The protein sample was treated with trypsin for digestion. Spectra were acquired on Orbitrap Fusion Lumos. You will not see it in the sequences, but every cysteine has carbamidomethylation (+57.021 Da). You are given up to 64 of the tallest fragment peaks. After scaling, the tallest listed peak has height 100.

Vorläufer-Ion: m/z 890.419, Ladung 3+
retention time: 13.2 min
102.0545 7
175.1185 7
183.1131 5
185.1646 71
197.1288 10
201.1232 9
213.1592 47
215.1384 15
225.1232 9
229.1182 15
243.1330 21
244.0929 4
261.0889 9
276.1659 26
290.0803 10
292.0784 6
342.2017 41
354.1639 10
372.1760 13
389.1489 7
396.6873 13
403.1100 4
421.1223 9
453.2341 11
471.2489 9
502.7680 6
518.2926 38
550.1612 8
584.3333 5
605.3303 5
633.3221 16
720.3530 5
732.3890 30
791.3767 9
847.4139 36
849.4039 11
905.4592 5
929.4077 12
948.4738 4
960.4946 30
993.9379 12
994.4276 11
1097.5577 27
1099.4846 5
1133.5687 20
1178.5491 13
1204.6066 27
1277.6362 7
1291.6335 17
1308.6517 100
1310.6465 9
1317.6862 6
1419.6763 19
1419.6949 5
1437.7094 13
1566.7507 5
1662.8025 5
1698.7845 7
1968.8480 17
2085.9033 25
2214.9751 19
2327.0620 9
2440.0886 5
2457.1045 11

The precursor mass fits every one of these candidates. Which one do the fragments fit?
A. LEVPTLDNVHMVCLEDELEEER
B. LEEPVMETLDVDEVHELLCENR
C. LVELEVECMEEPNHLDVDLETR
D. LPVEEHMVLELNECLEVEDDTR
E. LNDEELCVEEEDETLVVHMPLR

C = LVELEVECMEEPNHLDVDLETR. Totals of matched b and y ions: 3 for A, 3 for B, 20 for C, 3 for D and 2 for E.

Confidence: 99%
Peaks accounted for: {"175.1185": "y1", "276.1659": "y2", "518.2926": "y4", "633.3221": "y5", "732.3890": "y6", "847.4139": "y7", "960.4946": "y8", "1097.5577": "y9", "1308.6517": "y11", "1437.7094": "y12", "1566.7507": "y13", "849.4039": "y14++", "929.4077": "y15++", "993.9379": "y16++", "2085.9033": "y17", "2214.9751": "y18", "2457.1045": "y20", "213.1592": "b2", "342.2017": "b3", "584.3333": "b5", "1291.6335": "y11-NH3", "1419.6949": "y12-H2O", "1968.8480": "y16-H2O", "1099.4846": "y18-NH3++", "2440.0886": "y20-NH3", "185.1646": "a2", "201.1232": "internal VE-CO", "215.1384": "internal EL-CO", "225.1232": "internal EL-H2O", "229.1182": "internal VE", "243.1330": "internal EL", "261.0889": "internal ME", "290.0803": "internal EC", "292.0784": "internal CM", "354.1639": "internal ELE-H2O", "372.1760": "internal ELE", "389.1489": "internal VEC", "403.1100": "internal ECM-H2O", "421.1223": "internal ECM", "550.1612": "internal ECME", "102.0545": "Imm-E"}